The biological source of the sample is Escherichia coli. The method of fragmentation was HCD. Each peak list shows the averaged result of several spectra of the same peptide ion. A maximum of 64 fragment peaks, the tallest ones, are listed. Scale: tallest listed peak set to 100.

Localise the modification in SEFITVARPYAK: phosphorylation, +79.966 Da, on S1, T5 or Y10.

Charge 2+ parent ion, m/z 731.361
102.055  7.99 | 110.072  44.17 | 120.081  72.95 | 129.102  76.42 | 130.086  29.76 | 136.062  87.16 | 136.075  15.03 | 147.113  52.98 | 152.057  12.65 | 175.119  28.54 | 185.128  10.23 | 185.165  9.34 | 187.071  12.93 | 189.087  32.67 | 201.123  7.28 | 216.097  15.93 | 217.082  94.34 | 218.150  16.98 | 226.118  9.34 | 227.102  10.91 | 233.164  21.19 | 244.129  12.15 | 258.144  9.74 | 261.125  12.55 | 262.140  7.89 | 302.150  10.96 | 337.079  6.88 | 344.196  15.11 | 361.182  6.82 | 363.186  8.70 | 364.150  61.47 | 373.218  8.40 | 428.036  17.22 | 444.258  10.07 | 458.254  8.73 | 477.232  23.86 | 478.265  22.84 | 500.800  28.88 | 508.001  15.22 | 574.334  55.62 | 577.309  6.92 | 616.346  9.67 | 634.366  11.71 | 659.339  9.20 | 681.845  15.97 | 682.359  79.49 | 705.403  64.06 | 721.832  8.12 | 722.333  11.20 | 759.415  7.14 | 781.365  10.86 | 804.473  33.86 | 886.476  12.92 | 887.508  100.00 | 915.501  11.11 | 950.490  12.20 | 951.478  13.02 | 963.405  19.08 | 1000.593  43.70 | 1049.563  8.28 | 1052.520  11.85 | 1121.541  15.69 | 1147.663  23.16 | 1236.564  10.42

The modification is located at T5, i.e. SEFIT[Phospho]VARPYAK. Looking at b2 at 217.082, b3 at 364.150 and b4 at 477.232, the match is with T5, not with S1. On the basis of y4 at 478.265, y6 at 705.403 and y7 at 804.473, the site that fits is T5, not Y10.

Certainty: 99%
Identified fragments: 102.055 immonium E, 120.081 immonium F, 129.102 y1-H2O, 130.086 y1-NH3, 136.075 immonium Y, 147.113 y1, 189.087 a2, 201.123 y2-NH3, 217.082 b2, 218.150 y2, 261.125 internal PY, 364.150 b3, 444.258 y8-H3PO4 2+, 477.232 b4, 478.265 y4, 500.800 y9-H3PO4 2+, 574.334 y10-H3PO4 2+, 634.366 y5, 659.339 b6-H3PO4, 705.403 y6, 804.473 y7, 886.476 b8-H3PO4, 887.508 y8-H3PO4, 1000.593 y9-H3PO4, 1147.663 y10-H3PO4